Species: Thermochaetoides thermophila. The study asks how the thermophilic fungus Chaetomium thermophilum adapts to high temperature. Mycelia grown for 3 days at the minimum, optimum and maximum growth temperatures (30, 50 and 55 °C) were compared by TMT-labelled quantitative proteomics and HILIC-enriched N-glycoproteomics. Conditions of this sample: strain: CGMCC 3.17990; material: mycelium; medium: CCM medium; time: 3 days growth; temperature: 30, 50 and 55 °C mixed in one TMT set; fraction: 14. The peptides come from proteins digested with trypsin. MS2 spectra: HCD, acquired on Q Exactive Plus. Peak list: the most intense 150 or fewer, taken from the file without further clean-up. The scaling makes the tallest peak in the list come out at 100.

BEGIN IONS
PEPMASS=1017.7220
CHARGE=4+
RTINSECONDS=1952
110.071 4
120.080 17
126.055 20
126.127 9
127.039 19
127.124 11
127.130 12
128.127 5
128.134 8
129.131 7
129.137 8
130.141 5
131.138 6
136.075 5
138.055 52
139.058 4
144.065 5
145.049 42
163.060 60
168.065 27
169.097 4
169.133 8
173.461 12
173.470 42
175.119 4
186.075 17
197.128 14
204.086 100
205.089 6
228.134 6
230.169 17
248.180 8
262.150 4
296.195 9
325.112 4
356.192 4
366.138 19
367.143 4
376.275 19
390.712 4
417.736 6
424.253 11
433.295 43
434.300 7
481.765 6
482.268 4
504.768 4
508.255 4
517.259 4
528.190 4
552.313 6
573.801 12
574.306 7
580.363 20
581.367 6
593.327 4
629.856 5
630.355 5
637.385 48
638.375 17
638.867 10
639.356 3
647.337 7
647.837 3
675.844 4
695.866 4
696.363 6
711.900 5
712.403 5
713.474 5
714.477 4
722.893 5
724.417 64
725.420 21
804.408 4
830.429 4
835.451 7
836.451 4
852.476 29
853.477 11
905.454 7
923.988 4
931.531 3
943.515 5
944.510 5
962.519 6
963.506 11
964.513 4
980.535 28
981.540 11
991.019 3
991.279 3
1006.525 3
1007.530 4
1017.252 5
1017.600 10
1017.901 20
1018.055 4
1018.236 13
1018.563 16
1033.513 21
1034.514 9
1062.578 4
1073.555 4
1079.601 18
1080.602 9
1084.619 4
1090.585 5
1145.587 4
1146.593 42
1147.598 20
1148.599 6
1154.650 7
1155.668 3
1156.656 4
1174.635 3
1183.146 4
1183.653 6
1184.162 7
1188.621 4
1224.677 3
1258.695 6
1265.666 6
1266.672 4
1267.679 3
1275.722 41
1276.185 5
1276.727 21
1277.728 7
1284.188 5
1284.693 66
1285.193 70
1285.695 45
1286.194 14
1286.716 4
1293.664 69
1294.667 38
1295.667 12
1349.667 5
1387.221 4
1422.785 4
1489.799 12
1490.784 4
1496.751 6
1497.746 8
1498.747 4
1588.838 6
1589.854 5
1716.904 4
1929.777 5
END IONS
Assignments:
y1 +K(+229.16) 376.275
y2 +G 433.295
y3 +F 580.363
y4 +G 637.385
y5 +S 724.417
y6 +Q 852.476
y7 +Q 980.535
y8 +V 1079.601
y10 +PV 1275.722
y11 +F 1422.785
y11^2 711.900
b5 830.429
b6 +L 943.515
b7 +F 1090.585
b9 +PV 1286.716
y6-NH3 835.451
y6-H2O^2 417.736
y7-H2O 962.519
y7-NH3 963.506
y7-H2O^2 481.765
y8-NH3 1062.578
y10-NH3 1258.695
y10-NH3^2 629.856
b7-NH3 1073.555
HexNAc fragment oxonium 138.055
HexNAc fragment oxonium 144.065
HexNAc-2H2O oxonium 168.065
HexNAc-H2O oxonium 186.075
HexNAc oxonium 204.086
HexHexNAc oxonium 366.138
Hex2HexNAc oxonium 528.190
Y0^2 1183.146
Y1^2 1284.693
internal-PV-CO 169.133
internal-PV 197.128
internal-VQ 228.134
internal-PVV 296.195
internal-VQQ 356.192
internal-PVVQ 424.253
internal-PVVQQ 552.313
imm(F) 120.080
intact tag 230.169
reporter ion 126.127
reporter ion 127.124
reporter ion 127.130
reporter ion 128.127
reporter ion 128.134
reporter ion 129.131
reporter ion 129.137
reporter ion 130.141
reporter ion 131.138
HexNAc fragment oxonium 13C 139.058
HexNAc oxonium 13C 205.089
HexHexNAc oxonium 13C 367.143
y2 13C 434.300
y7-H2O^2 13C 482.268
y3 13C 581.367
y10-NH3^2 13C 630.355
y11^2 13C 712.403
y5 13C 725.420
y6-NH3 13C 836.451
y6 13C 853.477
b6 13C 944.510
y7-NH3 13C 964.513
y7 13C 981.540
y8 13C 1080.602
Y0^2 13C 1183.653
Y0^2 13C2 1184.162
y10 13C 1276.727
y10 13C2 1277.728
Y1^2 13C 1285.193
Y1^2 13C2 1285.695
Y1^2 13C3 1286.194
Best match: (+229.16)-AN(+1702.58)WTQLFPVVQQSGFGK(+229.16)
Confidence: 0.90
Modifications: a TMT 6/10/11-plex tag on the N-terminus, an N-glycan of composition HexNAc2Hex8 on N2 and a TMT 6/10/11-plex tag on K17
Calculated mass: 4066.8809 Da
Precursor error: -5.4 ppm
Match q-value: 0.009
Protein: Copper acquisition factor BIM1-like domain-containing protein (CTHT_0039950, G0S8Q3)
Location: 91-107
Neutral mass: 4066.859 Da